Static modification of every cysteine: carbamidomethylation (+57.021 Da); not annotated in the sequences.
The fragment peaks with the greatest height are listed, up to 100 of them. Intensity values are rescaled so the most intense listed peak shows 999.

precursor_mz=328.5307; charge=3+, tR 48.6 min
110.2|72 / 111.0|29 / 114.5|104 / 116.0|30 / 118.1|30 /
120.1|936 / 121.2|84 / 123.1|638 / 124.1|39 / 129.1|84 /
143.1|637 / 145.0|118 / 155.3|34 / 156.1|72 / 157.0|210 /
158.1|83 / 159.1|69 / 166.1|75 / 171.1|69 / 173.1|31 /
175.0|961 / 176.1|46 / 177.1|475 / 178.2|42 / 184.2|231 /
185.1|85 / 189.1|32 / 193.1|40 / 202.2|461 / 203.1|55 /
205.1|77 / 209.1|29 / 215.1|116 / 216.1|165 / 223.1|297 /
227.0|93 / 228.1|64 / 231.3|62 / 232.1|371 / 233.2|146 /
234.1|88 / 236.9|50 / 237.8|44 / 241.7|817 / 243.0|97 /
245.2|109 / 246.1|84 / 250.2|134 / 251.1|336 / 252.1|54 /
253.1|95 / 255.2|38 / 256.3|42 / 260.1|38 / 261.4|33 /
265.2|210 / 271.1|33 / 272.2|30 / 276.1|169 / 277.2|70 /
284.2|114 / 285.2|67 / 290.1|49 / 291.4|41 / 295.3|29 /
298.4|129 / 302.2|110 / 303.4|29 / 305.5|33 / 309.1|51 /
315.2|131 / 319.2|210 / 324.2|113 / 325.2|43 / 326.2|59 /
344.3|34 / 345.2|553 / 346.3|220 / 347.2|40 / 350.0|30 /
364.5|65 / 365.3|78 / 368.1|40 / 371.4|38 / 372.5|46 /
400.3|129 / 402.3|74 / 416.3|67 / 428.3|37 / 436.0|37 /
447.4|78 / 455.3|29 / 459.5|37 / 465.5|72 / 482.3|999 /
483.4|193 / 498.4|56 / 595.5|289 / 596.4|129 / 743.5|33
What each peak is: 175.0 -> y1, 232.1 -> y2, 345.2 -> y3, 482.3 -> y4, 241.7 -> y4++, 595.5 -> y5, 298.4 -> y5++, 400.3 -> y7++, 215.1 -> y2-NH3, 157.0 -> a2 or y1-H2O, 120.1 -> imm F, 483.4 -> y4 isotope, 596.4 -> y5 isotope
Proposed peptide: IAGFIHIGR
Chance of being right: 99%
Theoretical neutral mass: 982.5712 Da; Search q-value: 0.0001; Precursor neutral mass: 982.570 Da; Order not shown by the fragments: I1-A2, G3-F4

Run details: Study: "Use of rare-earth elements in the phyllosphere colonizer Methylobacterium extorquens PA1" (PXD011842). Sample source (organism): Methylorubrum extorquens PA1. Recorded for this sample: strain: PA1; material: bacterial cells. Enzyme: trypsin. MS2 spectra: HCD, acquired on Orbitrap Fusion. Low-resolution MS/MS; allow 0.5 m/z on fragment masses.